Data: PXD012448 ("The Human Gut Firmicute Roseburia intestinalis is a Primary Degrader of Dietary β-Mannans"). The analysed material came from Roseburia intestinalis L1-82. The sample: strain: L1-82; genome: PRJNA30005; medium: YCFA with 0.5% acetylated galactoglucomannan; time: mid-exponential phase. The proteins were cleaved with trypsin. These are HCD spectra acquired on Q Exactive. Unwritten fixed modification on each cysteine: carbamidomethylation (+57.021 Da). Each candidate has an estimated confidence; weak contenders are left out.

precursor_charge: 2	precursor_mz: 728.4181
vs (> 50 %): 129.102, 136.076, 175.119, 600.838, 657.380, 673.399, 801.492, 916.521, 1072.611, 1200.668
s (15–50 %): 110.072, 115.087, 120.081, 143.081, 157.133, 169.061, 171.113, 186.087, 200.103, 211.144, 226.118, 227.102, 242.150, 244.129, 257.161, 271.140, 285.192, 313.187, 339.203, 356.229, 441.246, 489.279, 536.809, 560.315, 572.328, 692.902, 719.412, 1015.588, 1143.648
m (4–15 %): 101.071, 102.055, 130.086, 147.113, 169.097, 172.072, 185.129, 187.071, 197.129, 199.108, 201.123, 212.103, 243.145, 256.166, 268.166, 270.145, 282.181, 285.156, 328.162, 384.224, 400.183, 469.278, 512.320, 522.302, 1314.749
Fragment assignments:
* 175.119 = y1
* 489.279 = y4
* 560.315 = y5
* 673.399 = y6
* 801.492 = y7
* 916.521 = y8
* 1015.588 = y9
* 1072.611 = y10
* 536.809 = y10^2+
* 1143.648 = y11
* 572.328 = y11^2+
* 1200.668 = y12
* 600.838 = y12^2+
* 657.380 = y13^2+
* 692.902 = y14^2+
* 143.081 = b2
* 256.166 = b3
* 313.187 = b4
* 384.224 = b5
* 441.246 = b6
* 257.161 = y2-NH3
* 522.302 = b7-H2O
* 115.087 = a2
* 285.192 = a4
* 356.229 = a5
* 719.412 = precursor-H2O^2+
* 157.133 = int(AL-CO)
* 171.113 = int(LG)
* 185.129 = int(AL)
* 186.087 = int(AN)
* 201.123 = int(TV)
* 242.150 = int(ALG)
* 244.129 = int(DK)
* 285.156 = int(GAGV)
Top hit: AALGAGVDKLANTVR, firm
PTMs: none; Molecular formula: C62H110N20O20; Calculated monoisotopic mass: 1454.8205 Da; Intensity explained: 68%; Backbone bonds with an ion: 12 of 14; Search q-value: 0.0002; Observed mass: 1454.822 Da; Order not shown by the fragments: N12-V14